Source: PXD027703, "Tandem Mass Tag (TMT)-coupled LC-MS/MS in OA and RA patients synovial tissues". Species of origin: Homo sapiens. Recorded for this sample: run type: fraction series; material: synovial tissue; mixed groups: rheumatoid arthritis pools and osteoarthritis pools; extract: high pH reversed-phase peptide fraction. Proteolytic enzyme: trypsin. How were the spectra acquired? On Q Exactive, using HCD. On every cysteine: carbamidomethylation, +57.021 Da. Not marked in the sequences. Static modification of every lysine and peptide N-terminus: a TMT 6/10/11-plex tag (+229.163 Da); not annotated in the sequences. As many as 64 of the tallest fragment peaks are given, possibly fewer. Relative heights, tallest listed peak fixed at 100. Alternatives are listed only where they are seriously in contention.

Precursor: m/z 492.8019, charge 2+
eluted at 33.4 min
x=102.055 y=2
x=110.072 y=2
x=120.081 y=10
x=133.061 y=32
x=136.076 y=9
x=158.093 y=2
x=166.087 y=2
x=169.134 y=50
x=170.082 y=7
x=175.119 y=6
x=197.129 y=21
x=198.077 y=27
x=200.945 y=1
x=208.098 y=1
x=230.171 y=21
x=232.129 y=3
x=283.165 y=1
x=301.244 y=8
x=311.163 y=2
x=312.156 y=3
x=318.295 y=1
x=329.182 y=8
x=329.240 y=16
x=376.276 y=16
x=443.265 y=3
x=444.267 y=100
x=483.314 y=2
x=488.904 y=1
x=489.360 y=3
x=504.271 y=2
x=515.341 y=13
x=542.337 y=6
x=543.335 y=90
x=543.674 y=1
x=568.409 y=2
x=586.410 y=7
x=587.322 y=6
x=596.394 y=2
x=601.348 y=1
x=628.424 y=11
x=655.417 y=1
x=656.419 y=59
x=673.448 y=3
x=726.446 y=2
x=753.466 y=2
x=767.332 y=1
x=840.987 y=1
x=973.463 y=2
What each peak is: b2 = 444.267, b3 = 543.335, b4 = 656.419, PV-28 internal = 169.134, y1 = 133.061, PV internal = 197.129, cleaved tag = 230.171, b1 = 329.240, a3 = 515.341, a4 = 628.424, a1 = 301.244, y3 = 329.182, y3-17 = 312.156, y2 = 232.129, b5 = 753.466
Candidates: {"VDVIPVN": "secure, 98%"}
Modified residues: only the fixed ones
Molecular formula: C42[13C]4H78N9[15N]O13
Calculated monoisotopic mass: 983.5854 Da
Bonds covered: 6 of 6
Protein: Fibronectin (FN1, P02751)
Measured neutral mass: 983.589 Da
Termini: one end was not made by the enzyme
Order not shown by the fragments: none